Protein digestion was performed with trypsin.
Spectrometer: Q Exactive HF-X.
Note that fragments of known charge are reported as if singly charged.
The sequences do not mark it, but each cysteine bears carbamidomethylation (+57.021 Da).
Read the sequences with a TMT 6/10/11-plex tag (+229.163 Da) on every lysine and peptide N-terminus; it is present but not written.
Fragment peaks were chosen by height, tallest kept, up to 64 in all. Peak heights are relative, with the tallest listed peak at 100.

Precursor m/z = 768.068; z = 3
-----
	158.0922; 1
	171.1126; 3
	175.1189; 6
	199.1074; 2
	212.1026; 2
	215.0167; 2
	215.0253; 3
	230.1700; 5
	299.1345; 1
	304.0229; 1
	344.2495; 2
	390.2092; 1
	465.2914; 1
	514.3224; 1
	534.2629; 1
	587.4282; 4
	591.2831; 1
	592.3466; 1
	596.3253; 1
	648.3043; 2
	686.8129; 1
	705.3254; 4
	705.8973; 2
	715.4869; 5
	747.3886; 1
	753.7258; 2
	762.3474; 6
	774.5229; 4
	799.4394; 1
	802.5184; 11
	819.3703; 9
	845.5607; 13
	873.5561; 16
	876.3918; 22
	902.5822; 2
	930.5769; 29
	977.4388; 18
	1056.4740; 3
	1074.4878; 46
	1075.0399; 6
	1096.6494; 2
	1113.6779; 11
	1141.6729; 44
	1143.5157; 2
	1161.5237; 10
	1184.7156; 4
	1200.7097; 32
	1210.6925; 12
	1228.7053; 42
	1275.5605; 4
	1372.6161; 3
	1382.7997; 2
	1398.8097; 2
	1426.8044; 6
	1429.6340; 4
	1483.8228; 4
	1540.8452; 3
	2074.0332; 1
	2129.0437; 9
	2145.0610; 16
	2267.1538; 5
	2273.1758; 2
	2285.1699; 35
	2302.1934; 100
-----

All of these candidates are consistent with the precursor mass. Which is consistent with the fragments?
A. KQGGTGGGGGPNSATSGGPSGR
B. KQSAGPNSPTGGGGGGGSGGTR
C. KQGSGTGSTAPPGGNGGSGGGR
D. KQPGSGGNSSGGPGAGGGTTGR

B, i.e. KQSAGPNSPTGGGGGGGSGGTR.

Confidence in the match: 0.99
Assignments:
175.12	y1
390.21	y4
534.26	y6
591.28	y7
648.30	y8
705.33	y9
762.35	y10
819.37	y11
876.39	y12
977.44	y13
1074.49	y14
1161.52	y15
1275.56	y16
1372.62	y17
686.81	y17++
1429.63	y18
587.43	b1
715.49	b2
802.52	b3
873.56	b4
930.58	b5
514.32	b6++
1141.67	b7
1228.71	b8
1426.80	b10
1483.82	b11
1540.85	b12
799.44	b13++
158.09	y1-NH3
1056.47	y14-H2O
1143.52	y15-H2O
1210.69	b8-H2O
774.52	a3
845.56	a4
902.58	a5
1113.68	a7
1200.71	a8
1398.81	a10
2302.19	p
171.11	internal PT-CO
199.11	internal PT
212.10	internal PN
299.13	internal PNS
230.17	intact tag